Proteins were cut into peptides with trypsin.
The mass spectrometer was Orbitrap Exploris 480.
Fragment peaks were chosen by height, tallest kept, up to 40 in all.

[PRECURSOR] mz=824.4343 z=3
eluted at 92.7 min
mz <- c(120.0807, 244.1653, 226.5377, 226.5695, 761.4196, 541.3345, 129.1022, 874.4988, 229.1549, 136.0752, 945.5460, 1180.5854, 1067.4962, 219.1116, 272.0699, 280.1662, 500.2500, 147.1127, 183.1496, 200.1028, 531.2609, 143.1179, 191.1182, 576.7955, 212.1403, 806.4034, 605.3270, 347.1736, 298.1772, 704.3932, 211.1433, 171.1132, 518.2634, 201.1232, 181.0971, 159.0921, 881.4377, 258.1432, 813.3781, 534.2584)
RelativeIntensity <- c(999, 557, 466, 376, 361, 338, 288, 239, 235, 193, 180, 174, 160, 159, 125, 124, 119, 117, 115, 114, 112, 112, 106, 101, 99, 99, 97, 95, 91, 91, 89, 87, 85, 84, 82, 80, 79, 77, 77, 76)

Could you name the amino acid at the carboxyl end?
K, lysine.

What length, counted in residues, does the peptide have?
It contains 22 residues.

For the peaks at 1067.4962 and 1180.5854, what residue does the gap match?
Taking the difference yields 113.0892, in agreement with leucine or isoleucine (L/I), residue mass 113.0841.

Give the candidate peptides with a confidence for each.
FSKELFEEGIFAQAIGYPTVPK
Estimated confidence: 0.99

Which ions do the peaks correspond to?
120.0807 imm F; 129.1022 y1-H2O; 136.0752 imm Y; 143.1179 internal GI-CO; 147.1127 y1; 171.1132 internal GI; 191.1182 internal FA-CO; 200.1028 internal AQ; 201.1232 internal TV; 219.1116 internal FA; 244.1653 y2; 258.1432 internal KE; 280.1662 internal PTV-H2O; 298.1772 internal PTV; 347.1736 internal FAQ; 534.2584 b9 2+; 541.3345 y5; 605.3270 b5; 704.3932 y6; 761.4196 y7; 874.4988 y8; 881.4377 b7; 945.5460 y9; 1067.4962 b9; 1180.5854 b10